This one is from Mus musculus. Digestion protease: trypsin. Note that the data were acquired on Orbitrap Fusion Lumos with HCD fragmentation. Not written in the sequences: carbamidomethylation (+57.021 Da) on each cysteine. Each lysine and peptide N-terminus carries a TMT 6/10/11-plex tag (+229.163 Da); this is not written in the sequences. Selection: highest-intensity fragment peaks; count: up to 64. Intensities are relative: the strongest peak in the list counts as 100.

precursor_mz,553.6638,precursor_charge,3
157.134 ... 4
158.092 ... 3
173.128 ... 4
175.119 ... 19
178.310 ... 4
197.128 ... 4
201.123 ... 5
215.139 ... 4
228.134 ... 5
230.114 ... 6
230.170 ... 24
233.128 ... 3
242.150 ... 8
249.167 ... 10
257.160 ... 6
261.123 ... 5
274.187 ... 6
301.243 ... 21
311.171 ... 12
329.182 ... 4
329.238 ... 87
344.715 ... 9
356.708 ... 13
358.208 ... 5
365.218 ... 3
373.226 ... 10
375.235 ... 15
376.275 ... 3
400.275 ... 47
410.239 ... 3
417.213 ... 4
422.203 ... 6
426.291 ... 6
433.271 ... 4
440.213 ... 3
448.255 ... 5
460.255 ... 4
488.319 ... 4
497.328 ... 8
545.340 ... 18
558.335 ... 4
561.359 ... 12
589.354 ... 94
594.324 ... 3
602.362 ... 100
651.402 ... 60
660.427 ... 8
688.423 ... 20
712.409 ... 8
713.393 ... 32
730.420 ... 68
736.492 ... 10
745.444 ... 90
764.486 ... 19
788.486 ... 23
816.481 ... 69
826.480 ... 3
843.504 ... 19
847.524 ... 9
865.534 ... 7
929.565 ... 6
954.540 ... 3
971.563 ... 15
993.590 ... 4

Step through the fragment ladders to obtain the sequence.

The precursor m/z of 553.6638 at charge 3+ translates to a neutral mass of 1657.970 Da.

y series, C-terminal residue first, counted from water plus a proton (19.018):
y1 175.119: +156.101 = R
y2 274.187: +99.068 = V
y3 375.235: +101.048 = T
y4 488.319: +113.084 = L/I
y5 545.340: +57.021 = G
y6 602.362: +57.022 = G
y7 730.420: +128.058 = Q
y8 843.504: +113.084 = L/I
y(n) 971.563: +128.059 = perhaps Q, or A + G (order unknown)
Remaining mass between the last y ion and MH+: 687.41 = a stretch of undetermined residues

In the b series, reading runs from the N-terminus and begins at a proton (1.007):
b1 329.238: +328.231 = V with the terminal +229.16
b2 426.291: +97.053 = P
b3 589.354: +163.063 = Y
b4 688.423: +99.069 = V
b5 745.444: +57.021 = G
b6 816.481: +71.037 = A
b7 929.565: +113.084 = L/I

Peptide match VPYVGALQGGLTVR; calc. mass 1657.972 Da. The mass differences alone cannot distinguish L from I.

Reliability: 99%
Fragment matches: y1 = 175.119, y2 = 274.187, y3 = 375.235, y4 = 488.319, y5 = 545.340, y6 = 602.362, y7 = 730.420, y8 = 843.504, y10 = 971.563, b1 = 329.238, b2 = 426.291, b3 = 589.354, b4 = 688.423, b5 = 745.444, b6 = 816.481, b7 = 929.565, y1-NH3 = 158.092, y2-NH3 = 257.160, y3-NH3 = 358.208, y7-H2O = 712.409, y7-NH3 = 713.393, y7-H2O++ = 356.708, y8-NH3 = 826.480, y10-NH3 = 954.540, a1 = 301.243, a3 = 561.359, a4 = 660.427, a6 = 788.486, internal TV-CO = 173.128, internal LT-H2O = 197.128, internal TV = 201.123, internal LT = 215.139, internal VGA = 228.134, internal PY-CO = 233.128, internal LQ = 242.150, internal PY = 261.123, internal GGLT = 329.182, internal PYVG = 417.213, cleaved tag = 230.170